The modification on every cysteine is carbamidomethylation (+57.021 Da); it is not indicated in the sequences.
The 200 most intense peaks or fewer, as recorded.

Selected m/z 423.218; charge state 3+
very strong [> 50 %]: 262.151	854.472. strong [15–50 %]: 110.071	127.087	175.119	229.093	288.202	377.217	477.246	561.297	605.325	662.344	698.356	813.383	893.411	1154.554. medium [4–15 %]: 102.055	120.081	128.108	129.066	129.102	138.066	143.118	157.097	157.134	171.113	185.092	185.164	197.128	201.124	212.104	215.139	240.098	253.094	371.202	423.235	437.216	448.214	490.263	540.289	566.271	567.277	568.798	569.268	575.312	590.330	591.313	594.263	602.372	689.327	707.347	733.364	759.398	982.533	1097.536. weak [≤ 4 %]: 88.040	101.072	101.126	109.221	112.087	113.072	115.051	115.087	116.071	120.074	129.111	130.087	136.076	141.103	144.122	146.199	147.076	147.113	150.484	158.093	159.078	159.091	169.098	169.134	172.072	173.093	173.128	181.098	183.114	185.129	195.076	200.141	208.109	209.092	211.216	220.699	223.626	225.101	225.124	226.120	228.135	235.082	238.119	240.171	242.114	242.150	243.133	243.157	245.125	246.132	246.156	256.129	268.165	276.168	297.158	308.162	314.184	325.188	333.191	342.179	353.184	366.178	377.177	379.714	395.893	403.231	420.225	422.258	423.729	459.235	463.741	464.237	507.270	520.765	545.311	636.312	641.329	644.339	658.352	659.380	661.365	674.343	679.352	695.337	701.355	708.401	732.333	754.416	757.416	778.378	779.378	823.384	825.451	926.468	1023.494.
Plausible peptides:
1) LGGNIDHIADSR (prob. 99%)
Modifications: none
Theoretical neutral mass: 1266.6317 Da
Matched intensity: 38%
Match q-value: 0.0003
Measured neutral mass: 1266.632 Da
Order not shown by the fragments: none
Ions assigned:
88.040 → imm D
110.071 → imm H
112.087 → imm R-NH3
143.118 → a2
144.122 → a2 isotope
158.093 → y1-NH3
171.113 → b2
175.119 → y1
200.141 → a3
228.135 → b3
229.093 → internal GGN
245.125 → y2-NH3
262.151 → y2
314.184 → a4
342.179 → b4
366.178 → internal IDH
377.177 → y3
437.216 → internal DHIA
448.214 → y4
463.741 → y8++
561.297 → y5
569.268 → y11-NH3++
679.352 → a7
698.356 → y6
707.347 → b7
813.383 → y7
926.468 → y8
1097.536 → y10
1154.554 → y11

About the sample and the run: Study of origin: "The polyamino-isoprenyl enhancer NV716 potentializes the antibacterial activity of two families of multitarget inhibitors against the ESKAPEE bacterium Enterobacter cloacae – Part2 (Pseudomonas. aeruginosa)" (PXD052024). The sample under study is from Pseudomonas aeruginosa BWHPSA046. Conditions of this sample: strain: PAO1; material: total cell lysate; extract: streptavidin enrichment of desthiobiotin-clicked proteins. The sample was digested using trypsin. Data were collected on Q Exactive Plus. Charge deconvolution was applied to those fragments whose charge was readable.